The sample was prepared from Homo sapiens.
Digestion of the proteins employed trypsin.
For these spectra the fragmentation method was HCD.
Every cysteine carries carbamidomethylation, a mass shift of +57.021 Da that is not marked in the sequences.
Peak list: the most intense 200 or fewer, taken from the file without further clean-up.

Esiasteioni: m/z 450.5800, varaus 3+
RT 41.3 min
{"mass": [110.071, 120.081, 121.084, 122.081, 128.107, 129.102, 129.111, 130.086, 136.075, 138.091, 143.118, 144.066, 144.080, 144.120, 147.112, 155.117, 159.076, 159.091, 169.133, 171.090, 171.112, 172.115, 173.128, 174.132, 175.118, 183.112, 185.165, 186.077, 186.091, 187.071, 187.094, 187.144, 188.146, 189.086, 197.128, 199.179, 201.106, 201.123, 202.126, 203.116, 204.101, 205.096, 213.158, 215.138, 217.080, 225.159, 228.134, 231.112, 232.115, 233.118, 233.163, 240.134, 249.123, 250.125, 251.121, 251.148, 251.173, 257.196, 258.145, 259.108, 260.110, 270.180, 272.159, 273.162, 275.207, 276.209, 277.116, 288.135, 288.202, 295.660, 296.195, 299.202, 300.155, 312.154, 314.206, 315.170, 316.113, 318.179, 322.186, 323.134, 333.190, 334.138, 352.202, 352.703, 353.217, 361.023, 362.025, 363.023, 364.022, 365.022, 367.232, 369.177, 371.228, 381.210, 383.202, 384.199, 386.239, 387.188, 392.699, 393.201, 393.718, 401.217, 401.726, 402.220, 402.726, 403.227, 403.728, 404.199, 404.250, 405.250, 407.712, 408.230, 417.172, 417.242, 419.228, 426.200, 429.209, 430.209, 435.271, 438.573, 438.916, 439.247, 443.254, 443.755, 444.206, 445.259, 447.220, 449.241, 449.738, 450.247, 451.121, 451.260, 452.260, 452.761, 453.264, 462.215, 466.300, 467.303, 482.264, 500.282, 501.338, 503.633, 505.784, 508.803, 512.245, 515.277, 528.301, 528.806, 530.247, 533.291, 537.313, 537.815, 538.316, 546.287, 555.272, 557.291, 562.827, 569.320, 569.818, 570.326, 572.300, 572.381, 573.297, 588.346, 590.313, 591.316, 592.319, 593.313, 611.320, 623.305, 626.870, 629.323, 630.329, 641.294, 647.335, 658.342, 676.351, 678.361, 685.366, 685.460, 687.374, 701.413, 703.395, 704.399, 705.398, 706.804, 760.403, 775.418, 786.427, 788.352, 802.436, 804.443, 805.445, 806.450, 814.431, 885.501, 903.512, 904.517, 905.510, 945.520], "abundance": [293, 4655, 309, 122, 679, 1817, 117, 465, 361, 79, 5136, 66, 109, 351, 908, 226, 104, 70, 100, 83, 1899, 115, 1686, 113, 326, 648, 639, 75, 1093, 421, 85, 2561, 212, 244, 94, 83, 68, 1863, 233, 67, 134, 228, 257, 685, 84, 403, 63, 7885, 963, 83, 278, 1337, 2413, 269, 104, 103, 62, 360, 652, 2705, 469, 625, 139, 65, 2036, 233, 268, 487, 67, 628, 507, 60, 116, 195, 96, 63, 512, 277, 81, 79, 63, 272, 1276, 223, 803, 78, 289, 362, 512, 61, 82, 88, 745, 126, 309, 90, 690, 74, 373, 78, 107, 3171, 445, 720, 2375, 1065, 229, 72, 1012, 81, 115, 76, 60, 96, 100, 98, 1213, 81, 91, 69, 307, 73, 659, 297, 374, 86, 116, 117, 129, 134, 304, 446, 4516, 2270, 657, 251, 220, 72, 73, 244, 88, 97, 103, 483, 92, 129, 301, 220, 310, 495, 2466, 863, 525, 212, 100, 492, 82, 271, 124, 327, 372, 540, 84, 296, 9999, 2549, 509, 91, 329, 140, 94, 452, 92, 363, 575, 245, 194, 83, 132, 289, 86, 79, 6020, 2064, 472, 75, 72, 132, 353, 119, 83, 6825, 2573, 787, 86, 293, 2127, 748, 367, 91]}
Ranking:
  Q[Deamidated]FGIVTIGEEKK, 0.99
Mods: deamidation on Q1
Elemental formula: C61H100N14O20
Bonds covered: 10 of 11
Protein match: Neuronal membrane glycoprotein M6-a (GPM6A, P51674)
Protein positions: 179-190
Taxon: Homo sapiens
Neutral mass: 1348.718 Da
Residues the ladder does not order: Q1-F2
Fragment matches:
- 590.313: y5
- 804.443: y7
- 703.395: y6
- 143.118: GI-CO internal
- 120.081: immonium F
- 452.260: y8^2
- 259.108: b2-H2O
- 805.445: y7+i
- 187.144: TI-CO internal
- 591.316: y5+i
- 537.313: y10^2
- 249.123: a2
- 402.726: y7^2
- 452.761: y8^2+i
- 903.512: y8
- 704.399: y6+i
- 275.207: y2
- 171.112: GI internal
- 201.123: VT internal
- 129.102: y1-H2O
- 173.128: VT-CO internal
- 352.202: y6^2
- 429.209: b4-H2O
- 403.227: y7^2+i
- 404.250: y3
- 147.112: y1
- 537.815: y10^2+i
- 806.450: y7+2i
- 904.517: y8+i
- 371.228: GIVT internal
- 386.239: y3-H2O
- 215.138: TI internal
- 443.254: y8-H2O^2
- 453.264: y8^2+2i
- 258.145: y4-H2O^2
- 183.112: VT-H2O internal
- 185.165: IV-CO internal
- 295.660: y5^2
- 270.180: GIV internal
- 647.335: b6
- 538.316: y10^2+2i
- 316.113: GEE internal
- 592.319: y5+2i
- 296.195: IVT-H2O internal
- 533.291: y4
- 508.803: y9^2
- 705.398: y6+2i
- 260.110: b2-H2O+i
- 130.086: y1-NH3
- 629.323: b6-H2O
- 187.071: GE internal
- 444.206: GEEK internal
- 572.300: y5-H2O
- 257.196: y2-H2O
- 786.427: y7-H2O
- 144.120: GI-CO internal+i
- 121.084: immonium F+i
- 443.755: y8-H2O^2+i
- 885.501: y8-H2O
- 318.179: FGI internal
- 334.138: b3
- 250.125: a2+i
- 277.116: b2
- 213.158: IV internal
- 276.209: y2+i
- 202.126: VT internal+i
- 403.728: y7^2+2i
- 205.096: FG internal
- 352.703: y6^2+i
- 188.146: TI-CO internal+i
- 546.287: b5
- 272.159: TIG internal
- 515.277: y4-H2O
- 447.220: b4
- 300.155: IGE internal
- 172.115: GI internal+i
- 174.132: VT-CO internal+i
- 393.718: y7-H2O^2
- 159.076: GE-CO internal
- 419.228: a4
- 314.206: IVT internal
- 197.128: TI-H2O internal
- 630.329: b6-H2O+i
- 593.313: b11-H2O^2
- 369.177: EEK-H2O internal
- 430.209: b4-H2O+i
- 405.250: y3+i
- 387.188: EEK internal